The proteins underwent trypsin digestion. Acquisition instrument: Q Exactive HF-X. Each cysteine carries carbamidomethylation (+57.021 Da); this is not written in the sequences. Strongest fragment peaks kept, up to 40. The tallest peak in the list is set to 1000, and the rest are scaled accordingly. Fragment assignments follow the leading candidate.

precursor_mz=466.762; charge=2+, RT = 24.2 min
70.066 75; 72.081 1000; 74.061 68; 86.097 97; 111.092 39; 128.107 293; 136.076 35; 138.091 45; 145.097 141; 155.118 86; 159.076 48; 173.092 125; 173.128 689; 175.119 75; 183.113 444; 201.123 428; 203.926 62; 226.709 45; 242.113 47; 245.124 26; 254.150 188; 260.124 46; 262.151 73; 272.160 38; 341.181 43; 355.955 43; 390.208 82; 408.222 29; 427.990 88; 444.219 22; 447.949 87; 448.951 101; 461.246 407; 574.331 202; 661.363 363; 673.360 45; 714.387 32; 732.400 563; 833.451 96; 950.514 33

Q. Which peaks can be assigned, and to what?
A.
y1 175.119
y2 262.151
y3 390.208
y4 461.246
y5 574.331
y6 661.363
y7 732.400
y8 833.451
b2 201.123
b3 272.160
y2-NH3 245.124
y4-NH3 444.219
y7-H2O 714.387
y8-H2O++ 408.222
b2-H2O 183.113
b3-H2O 254.150
b4-H2O 341.181
a2 173.128
internal TA-CO 145.097
internal AS 159.076
internal TA 173.092
internal TAS-H2O 242.113
internal TAS 260.124
immonium V 72.081
immonium T 74.061
immonium L/I 86.097

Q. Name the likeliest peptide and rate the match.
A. VTASLAQSR
Reliability: 99%